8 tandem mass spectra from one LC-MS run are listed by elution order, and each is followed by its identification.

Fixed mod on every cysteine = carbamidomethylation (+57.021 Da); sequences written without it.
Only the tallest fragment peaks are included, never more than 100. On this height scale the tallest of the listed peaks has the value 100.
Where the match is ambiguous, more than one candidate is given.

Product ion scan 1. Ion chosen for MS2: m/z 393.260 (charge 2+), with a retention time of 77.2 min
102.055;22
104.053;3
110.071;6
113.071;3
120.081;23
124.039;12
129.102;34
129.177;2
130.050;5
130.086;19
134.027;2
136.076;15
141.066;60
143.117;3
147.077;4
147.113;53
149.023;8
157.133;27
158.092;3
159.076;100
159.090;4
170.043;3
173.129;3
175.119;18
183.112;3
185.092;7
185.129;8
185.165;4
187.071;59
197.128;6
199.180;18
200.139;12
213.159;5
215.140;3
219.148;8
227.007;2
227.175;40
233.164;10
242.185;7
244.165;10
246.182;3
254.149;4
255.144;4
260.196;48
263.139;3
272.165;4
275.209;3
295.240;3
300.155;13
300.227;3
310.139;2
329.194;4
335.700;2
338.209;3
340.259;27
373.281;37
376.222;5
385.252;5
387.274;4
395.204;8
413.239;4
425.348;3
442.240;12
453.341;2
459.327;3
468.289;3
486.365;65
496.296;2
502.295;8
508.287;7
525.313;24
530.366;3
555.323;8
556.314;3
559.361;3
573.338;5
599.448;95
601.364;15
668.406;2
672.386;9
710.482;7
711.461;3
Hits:
1. GEILLLK (0.95)
Chemical formula: C37H68N8O10 | Calculated monoisotopic mass: 784.5058 Da | Matched intensity: 59% | Measured neutral mass: 784.505 Da
Marked peaks:
147.113	y1
260.196	y2
373.281	y3
486.365	y4
599.448	y5
300.227	y5++
187.071	b2
300.155	b3
413.239	b4
129.102	y1-H2O
130.086	y1-NH3
242.185	y2-H2O
710.482	y6-H2O
711.461	y6-NH3
159.076	a2
199.180	int(IL-CO)
227.175	int(IL)
340.259	int(ILL)
453.341	int(ILLL)
102.055	Imm-E

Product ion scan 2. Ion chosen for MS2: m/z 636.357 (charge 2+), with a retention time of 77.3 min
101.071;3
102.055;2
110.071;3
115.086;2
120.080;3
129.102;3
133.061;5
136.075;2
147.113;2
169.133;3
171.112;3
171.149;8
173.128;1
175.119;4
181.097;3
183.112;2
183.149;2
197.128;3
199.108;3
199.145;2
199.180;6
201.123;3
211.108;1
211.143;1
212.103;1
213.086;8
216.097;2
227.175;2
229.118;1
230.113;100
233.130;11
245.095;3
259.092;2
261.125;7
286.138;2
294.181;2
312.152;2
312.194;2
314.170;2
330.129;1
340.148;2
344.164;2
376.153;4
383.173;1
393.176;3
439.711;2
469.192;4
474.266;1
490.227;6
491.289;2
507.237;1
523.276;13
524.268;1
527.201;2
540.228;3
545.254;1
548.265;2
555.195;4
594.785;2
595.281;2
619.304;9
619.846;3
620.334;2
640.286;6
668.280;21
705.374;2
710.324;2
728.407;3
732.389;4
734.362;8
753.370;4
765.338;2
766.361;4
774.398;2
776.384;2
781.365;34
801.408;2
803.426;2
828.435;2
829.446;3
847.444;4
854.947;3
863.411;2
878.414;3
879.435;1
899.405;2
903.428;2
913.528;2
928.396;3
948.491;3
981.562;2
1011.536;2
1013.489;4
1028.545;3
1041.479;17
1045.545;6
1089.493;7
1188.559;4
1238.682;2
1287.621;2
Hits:
1. LLPTLVQQM(ox)GR (0.90)
Chemical formula: C55H98N16O16S | Calculated monoisotopic mass: 1270.7067 Da | Matched intensity: 11% | Measured neutral mass: 1270.699 Da
Marked peaks:
175.119	y1
507.237	y4
734.362	y6
847.444	y7
948.491	y8
1045.545	y9
523.276	y9++
227.175	b2
199.180	a2
101.071	Imm-Q
Probable second peptide in the scan: M(ox)LDPM(ox)VVGEEHYEVAR, charge 3, m/z 636.29; its peaks: b2 261.125, b3 376.153, y4 474.266, y7 903.428, y9 1089.493, y10 1188.559

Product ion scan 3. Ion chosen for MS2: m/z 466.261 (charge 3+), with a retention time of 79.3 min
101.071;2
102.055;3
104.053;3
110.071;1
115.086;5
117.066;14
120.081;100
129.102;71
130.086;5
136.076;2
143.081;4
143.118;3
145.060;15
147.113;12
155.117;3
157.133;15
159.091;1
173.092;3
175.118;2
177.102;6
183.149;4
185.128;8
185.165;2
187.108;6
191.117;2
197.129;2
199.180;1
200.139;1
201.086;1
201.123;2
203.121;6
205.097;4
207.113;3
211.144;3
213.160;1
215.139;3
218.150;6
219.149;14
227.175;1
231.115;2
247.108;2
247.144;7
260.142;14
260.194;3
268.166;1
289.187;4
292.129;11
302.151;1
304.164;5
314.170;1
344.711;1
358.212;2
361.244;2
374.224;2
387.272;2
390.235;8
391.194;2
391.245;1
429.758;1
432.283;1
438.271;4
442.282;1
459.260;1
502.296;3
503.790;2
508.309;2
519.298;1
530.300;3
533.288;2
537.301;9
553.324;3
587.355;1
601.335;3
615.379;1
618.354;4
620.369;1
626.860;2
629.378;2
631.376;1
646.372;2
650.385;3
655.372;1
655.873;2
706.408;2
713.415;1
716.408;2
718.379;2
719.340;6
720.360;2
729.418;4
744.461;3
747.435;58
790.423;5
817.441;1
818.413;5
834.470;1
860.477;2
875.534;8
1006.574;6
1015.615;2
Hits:
1. SGFVMKPIFTAAK (0.99)
Chemical formula: C66H105N15O16S | Calculated monoisotopic mass: 1395.7584 Da | Matched intensity: 77% | Measured neutral mass: 1395.761 Da
Marked peaks:
147.113	y1
218.150	y2
289.187	y3
390.235	y4
537.301	y5
650.385	y6
747.435	y7
374.224	y7++
875.534	y8
438.271	y8++
1006.574	y9
503.790	y9++
553.324	y10++
626.860	y11++
655.372	y12++
145.060	b2
292.129	b3
391.194	b4
860.477	b8
129.102	y1-H2O
130.086	y1-NH3
200.139	y2-H2O
201.123	y2-NH3
187.108	y4-NH3++
519.298	y5-H2O
429.758	y8-NH3++
117.066	a2
115.086	int(AA-CO)
143.081	int(AA)
173.092	int(TA)
177.102	int(GF-CO)
183.149	int(PI-CO)
203.121	int(VM-CO)
205.097	int(GF)
211.144	int(PI)
219.149	int(FV-CO)
231.115	int(VM)
247.144	int(FV)
260.142	int(MK)
304.164	int(GFV)
358.212	int(PIF)
459.260	int(PIFT)
530.300	int(PIFTA)
601.335	int(PIFTAA)
104.053	Imm-M
120.081	Imm-F
655.873	y12++ iso1

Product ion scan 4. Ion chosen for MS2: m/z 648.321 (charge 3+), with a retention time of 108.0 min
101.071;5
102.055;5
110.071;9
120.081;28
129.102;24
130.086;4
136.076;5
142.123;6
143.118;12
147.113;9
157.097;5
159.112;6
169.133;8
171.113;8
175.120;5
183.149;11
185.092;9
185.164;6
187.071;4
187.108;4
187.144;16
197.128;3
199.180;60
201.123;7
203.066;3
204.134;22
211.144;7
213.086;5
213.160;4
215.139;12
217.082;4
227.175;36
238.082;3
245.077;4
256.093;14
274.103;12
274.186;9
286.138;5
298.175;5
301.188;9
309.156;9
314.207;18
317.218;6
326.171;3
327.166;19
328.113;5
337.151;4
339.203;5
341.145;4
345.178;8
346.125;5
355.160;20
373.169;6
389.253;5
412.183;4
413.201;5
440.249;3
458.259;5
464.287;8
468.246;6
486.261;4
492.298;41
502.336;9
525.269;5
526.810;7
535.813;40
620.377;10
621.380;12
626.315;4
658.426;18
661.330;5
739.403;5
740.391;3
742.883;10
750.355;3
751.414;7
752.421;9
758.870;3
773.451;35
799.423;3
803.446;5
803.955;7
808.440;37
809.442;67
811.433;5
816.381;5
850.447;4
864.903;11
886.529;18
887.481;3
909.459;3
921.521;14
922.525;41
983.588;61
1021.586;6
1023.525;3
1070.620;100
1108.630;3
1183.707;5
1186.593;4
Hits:
1. LTPDQAMYHFLSGYTAK (0.90)
Chemical formula: C89H131N21O26S | Calculated monoisotopic mass: 1941.9295 Da | Matched intensity: 14% | Measured neutral mass: 1941.941 Da
Marked peaks:
147.113	y1
739.403	y7
1023.525	y9
1186.593	y10
758.870	y13++
816.381	y14++
864.903	y15++
215.139	b2
626.315	b6
129.102	y1-H2O
130.086	y1-NH3
201.123	y2-NH3
301.188	y3-H2O
750.355	y13-NH3++
197.128	b2-H2O
187.144	a2
101.071	Imm-Q
110.071	Imm-H
120.081	Imm-F
136.076	Imm-Y
Probable second peptide in the scan: IISPIDGVILTR, charge 2, m/z 648.90; its peaks: y1 175.120, b2 227.175, b3 314.207, y3 389.253, y4 502.336, y6 658.426, y7 773.451, y9 983.588, y10 1070.620, y11 1183.707

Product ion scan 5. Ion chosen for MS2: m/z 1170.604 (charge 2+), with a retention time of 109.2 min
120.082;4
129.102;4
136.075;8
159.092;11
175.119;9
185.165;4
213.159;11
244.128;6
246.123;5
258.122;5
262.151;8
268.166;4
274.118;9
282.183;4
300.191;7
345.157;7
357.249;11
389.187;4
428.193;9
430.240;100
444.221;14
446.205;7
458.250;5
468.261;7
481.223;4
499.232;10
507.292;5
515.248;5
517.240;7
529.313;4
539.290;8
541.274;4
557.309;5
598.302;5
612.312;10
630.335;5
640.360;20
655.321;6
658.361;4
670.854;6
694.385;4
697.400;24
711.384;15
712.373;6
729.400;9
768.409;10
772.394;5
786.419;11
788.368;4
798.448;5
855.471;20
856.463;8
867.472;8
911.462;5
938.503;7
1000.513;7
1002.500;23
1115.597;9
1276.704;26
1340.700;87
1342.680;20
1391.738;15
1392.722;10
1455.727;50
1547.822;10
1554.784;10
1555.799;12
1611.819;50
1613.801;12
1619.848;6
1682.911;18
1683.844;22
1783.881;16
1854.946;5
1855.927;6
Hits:
1. IVSWATAGVDPQIM(ox)GTGPIPASR (0.99)
Chemical formula: C103H166N28O32S | Calculated monoisotopic mass: 2339.1944 Da | Matched intensity: 72% | Measured neutral mass: 2339.193 Da
Marked peaks:
175.119	y1
262.151	y2
430.240	y4
697.400	y7
798.448	y8
855.471	y9
1002.500	y10
1115.597	y11
1340.700	y13
670.854	y13++
1455.727	y14
1554.784	y15
1611.819	y16
1783.881	y18
1854.946	y19
213.159	b2
300.191	b3
557.309	b5
658.361	b6
729.400	b7
786.419	b8
1000.513	b10
938.503	y10-CH4SO
1276.704	y13-CH4SO
1391.738	y14-CH4SO
1547.822	y16-CH4SO
282.183	b3-H2O
468.261	b4-H2O
539.290	b5-H2O
711.384	b7-H2O
768.409	b8-H2O
867.472	b9-H2O
185.165	a2
529.313	a5
244.128	int(ATA)
246.123	int(SW-CO)
258.122	int(WA)
268.166	int(GPI)
274.118	int(SW)
345.157	int(SWA)
389.187	int(QIM(ox))
446.205	int(SWAT)
159.092	Imm-W
1555.799	y15 iso1

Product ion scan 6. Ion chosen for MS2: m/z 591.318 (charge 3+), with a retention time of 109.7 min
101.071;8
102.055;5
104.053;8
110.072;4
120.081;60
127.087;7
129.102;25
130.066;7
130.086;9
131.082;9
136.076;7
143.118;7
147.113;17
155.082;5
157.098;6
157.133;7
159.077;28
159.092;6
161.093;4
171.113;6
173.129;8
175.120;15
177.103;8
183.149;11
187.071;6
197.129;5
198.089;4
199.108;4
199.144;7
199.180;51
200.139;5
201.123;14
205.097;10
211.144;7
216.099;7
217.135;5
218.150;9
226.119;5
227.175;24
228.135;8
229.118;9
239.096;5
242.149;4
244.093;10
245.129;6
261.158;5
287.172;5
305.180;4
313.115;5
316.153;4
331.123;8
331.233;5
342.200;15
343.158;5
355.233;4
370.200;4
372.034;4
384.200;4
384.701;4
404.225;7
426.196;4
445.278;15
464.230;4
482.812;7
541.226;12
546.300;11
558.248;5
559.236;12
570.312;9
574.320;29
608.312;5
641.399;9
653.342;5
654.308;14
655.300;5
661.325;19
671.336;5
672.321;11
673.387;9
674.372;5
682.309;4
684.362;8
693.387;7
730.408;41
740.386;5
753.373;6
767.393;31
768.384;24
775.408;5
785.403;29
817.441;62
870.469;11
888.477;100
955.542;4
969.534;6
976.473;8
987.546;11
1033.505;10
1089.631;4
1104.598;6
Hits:
1. LLDIDNTVASGVENIAK (0.99)
Chemical formula: C76H130N20O28 | Calculated monoisotopic mass: 1770.9363 Da | Matched intensity: 59% | Measured neutral mass: 1770.932 Da
Marked peaks:
147.113	y1
218.150	y2
331.233	y3
445.278	y4
574.320	y5
673.387	y6
730.408	y7
817.441	y8
888.477	y9
987.546	y10
227.175	b2
342.200	b3
570.312	b5
684.362	b6
785.403	b7
129.102	y1-H2O
130.086	y1-NH3
200.139	y2-H2O
201.123	y2-NH3
870.469	y9-H2O
969.534	y10-H2O
767.393	b7-H2O
768.384	b7-NH3
199.180	a2
131.082	int(AS-CO)
143.118	int(VA-CO)
157.098	int(GV)
159.077	int(AS)
171.113	int(VA)
198.089	int(NT-H2O)
216.099	int(NT)
228.135	int(NI)
229.118	int(LD)
244.093	int(EN)
313.115	int(DNT-H2O)
331.123	int(DNT)
343.158	int(IDN)
102.055	Imm-E

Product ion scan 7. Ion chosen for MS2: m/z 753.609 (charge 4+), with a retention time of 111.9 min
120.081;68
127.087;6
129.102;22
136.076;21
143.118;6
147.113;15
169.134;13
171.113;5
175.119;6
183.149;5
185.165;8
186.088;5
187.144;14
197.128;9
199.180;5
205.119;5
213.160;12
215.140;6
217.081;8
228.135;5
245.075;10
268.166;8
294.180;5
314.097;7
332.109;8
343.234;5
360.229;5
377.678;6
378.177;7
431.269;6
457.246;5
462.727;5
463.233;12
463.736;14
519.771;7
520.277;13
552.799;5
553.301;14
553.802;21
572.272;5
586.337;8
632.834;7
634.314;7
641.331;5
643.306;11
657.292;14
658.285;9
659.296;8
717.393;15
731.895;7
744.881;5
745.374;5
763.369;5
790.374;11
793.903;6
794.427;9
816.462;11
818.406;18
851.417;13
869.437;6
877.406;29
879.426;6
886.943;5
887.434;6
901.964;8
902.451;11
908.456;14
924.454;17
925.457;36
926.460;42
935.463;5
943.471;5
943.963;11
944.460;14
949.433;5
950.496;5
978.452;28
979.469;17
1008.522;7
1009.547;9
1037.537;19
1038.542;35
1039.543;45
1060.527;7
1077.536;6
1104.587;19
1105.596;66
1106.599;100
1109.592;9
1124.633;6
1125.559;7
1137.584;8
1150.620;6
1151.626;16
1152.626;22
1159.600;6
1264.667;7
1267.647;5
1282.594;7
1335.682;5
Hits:
1. TLKDQPDLKAPTYDDANFTSFADYFK (0.99)
Chemical formula: C138H199N31O45 | Calculated monoisotopic mass: 3010.4236 Da | Matched intensity: 24% | Measured neutral mass: 3010.407 Da
Marked peaks:
147.113	y1
294.180	y2
457.246	y3
572.272	y4
643.306	y5
790.374	y6
877.406	y7
978.452	y8
215.140	b2
343.234	b3
793.903	b14++
851.417	b15++
886.943	b16++
943.963	b17++
129.102	y1-H2O
197.128	b2-H2O
187.144	a2
120.081	Imm-F
136.076	Imm-Y
944.460	b17++ iso1
Probable second peptide in the scan: IVFIANPGNPTGTYVSVNEIR, charge 3, m/z 754.40; its peaks: y1 175.119, b2 213.160, b3 360.229, y6 717.393, y7 816.462, y10 1137.584, y12 1335.682

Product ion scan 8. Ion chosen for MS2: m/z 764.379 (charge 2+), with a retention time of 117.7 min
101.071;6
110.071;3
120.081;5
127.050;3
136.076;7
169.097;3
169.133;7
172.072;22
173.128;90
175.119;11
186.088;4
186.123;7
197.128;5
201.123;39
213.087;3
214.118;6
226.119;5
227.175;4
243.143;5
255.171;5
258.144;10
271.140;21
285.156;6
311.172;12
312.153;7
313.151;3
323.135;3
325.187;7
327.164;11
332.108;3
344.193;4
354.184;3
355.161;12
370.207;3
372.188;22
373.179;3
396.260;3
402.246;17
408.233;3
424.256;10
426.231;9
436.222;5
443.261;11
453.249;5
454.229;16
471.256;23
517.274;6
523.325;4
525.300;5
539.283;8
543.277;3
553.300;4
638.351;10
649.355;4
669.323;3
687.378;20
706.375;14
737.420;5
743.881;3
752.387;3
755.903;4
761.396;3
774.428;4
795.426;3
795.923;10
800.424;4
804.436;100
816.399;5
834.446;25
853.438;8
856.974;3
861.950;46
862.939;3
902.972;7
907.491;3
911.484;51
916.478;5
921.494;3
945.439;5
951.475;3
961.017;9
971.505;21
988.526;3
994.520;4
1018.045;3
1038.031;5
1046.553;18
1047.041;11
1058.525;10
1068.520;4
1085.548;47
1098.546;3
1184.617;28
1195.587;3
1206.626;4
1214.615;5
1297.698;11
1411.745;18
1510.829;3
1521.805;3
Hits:
1. ANQGVLEFVEM(ox)FK (0.90)
Chemical formula: C69H106N16O21S | Calculated monoisotopic mass: 1526.7439 Da | Matched intensity: 4% | Measured neutral mass: 1526.743 Da
Marked peaks:
669.323	y5
816.399	y6
945.439	y7
1058.525	y8
1214.615	y10
186.088	b2
994.520	y8-CH4SO
101.071	Imm-Q
120.081	Imm-F
Probable second peptide in the scan: SLGNVVDPVNLVNHFGLDQVR, charge 3, m/z 764.75; its peaks: y1 175.119, b2 201.123, b3 258.144, b4 372.188, y3 402.246, b5 471.256, y4 517.274, y6 687.378, y7 834.446, y8 971.505, y9 1085.548, y10 1184.617, y11 1297.698, y12 1411.745

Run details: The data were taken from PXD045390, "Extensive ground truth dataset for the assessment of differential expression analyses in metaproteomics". FASP (pure cultures, matrix 1) or S-Trap (matrices 2, 3) lysis and tryptic digestion, C18 desalting; peptides mixed at defined ratios; 1 µg on 75 cm C18 nanoLC, 140 min gradient, Orbitrap Exploris 480 DDA top15. Protein digestion was performed with trypsin. Instrument: Orbitrap Exploris 480, HCD.